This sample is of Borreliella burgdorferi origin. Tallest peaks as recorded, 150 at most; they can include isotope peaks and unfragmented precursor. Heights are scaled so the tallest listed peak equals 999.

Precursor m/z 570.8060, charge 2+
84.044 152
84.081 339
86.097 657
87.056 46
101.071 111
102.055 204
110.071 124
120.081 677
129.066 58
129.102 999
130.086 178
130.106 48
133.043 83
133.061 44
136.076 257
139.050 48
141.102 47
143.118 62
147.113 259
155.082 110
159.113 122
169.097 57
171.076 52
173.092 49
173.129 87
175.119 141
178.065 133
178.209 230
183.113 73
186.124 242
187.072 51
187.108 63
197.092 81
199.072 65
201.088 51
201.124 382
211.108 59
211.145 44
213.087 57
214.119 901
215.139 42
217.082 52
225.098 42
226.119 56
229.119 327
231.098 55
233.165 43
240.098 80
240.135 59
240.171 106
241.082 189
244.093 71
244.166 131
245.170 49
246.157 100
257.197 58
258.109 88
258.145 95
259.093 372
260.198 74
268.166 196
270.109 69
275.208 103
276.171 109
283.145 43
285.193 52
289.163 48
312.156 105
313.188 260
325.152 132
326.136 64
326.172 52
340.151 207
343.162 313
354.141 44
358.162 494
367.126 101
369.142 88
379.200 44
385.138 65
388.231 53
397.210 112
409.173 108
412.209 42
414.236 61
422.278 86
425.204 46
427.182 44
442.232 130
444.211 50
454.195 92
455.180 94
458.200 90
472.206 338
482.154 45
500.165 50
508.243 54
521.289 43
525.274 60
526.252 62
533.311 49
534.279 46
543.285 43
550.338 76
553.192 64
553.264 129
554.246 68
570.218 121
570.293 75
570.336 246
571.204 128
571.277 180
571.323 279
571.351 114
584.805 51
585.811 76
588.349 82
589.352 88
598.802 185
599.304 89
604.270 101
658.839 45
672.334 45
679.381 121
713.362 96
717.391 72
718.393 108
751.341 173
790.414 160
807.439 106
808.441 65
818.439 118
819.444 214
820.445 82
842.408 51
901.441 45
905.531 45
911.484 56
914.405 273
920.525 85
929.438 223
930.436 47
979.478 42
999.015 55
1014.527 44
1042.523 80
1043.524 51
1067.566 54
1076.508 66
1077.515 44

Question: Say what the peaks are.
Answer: 147.11 = y1; 259.09 = b2; 358.16 = b3; 472.21 = b4; 129.10 = y1-18; 130.09 = y1-17; 276.17 = y2-18; 241.08 = b2-18; 340.15 = b3-18; 454.20 = b4-18; 455.18 = b4-17; 553.26 = b5-18; 554.25 = b5-17; 231.10 = a2; 444.21 = a4; 313.19 = int. VNV; 84.04 = Imm-E-18; 84.08 = Imm-K-17; 86.10 = Imm-L/I; 87.06 = Imm-N; 102.06 = Imm-E; 120.08 = Imm-F; 136.08 = Imm-Y; 130.11 = y1-18 M+1

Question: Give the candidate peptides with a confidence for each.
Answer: (ac)-ESVNVYLFK 0.90

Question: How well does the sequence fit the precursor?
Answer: By calculation the m/z is 570.8004, which means an error of +9.8 ppm.

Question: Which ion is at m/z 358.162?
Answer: m/z 358.162 is b3: the first 3 residues (ESV), charge 1+.

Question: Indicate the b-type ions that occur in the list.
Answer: b2, b3 and b4.

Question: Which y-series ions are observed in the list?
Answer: y1.